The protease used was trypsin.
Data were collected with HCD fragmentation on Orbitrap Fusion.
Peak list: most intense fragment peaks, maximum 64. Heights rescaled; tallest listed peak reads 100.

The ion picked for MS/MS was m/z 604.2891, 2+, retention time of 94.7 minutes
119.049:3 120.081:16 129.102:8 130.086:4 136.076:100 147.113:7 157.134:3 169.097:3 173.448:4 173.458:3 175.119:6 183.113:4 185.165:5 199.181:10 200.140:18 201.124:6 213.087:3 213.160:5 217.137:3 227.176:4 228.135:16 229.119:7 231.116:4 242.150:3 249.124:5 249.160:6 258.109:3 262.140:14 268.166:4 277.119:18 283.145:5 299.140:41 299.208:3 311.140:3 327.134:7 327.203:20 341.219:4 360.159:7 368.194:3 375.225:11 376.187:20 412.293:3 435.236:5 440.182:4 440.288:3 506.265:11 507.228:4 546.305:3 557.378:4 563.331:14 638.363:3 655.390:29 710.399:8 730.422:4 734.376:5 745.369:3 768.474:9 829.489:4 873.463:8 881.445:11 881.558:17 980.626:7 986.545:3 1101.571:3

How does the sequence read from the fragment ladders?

Converting the precursor at m/z 604.2891 (2+) to neutral mass gives 1206.564 Da.

The y ladder begins at 19.018 (water plus a proton) and is read from the C-terminus:
y1 147.113: +128.095 = K
y2 262.140: +115.027 = D
y3 375.225: +113.085 = L/I
y4 506.265: +131.040 = M
y6 734.376: +228.111 = a gap that could be D + L/I, or E + V, or M + P
y7 881.445: +147.069 = F
Beyond the last y ion, up to the whole peptide (MH+): 326.13 = possibly Y + Y

Reading, N- to C-terminus: (326.13 Da)F(228.111 Da)MLDK (unresolved stretches are given as masses). L = Leu or Ile.

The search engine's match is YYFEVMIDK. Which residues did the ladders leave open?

326.13 = YY (calculated 326.127)
228.111 = EV (calculated 228.111)
Total: 1206.563 Da calculated, 1206.564 Da from the precursor.

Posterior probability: 99%
Annotated peaks: 120.081 [F immonium]; 129.102 [y1-H2O]; 130.086 [y1-NH3]; 136.076 [Y immonium]; 147.113 [y1]; 262.140 [y2]; 299.140 [a2]; 327.134 [b2]; 360.159 [int. EVM]; 375.225 [y3]; 376.187 [int. FEV]; 440.182 [int. YFE]; 506.265 [y4]; 507.228 [int. FEVM]; 734.376 [y6]; 881.445 [y7]
Probably co-isolated: ILQEVEDIYFPYRK/3 at m/z 604.99, with 227.176 [b2]; 563.331 [y4]; 710.399 [y5]; 873.463 [y6]; 986.545 [y7]; 1101.571 [y8]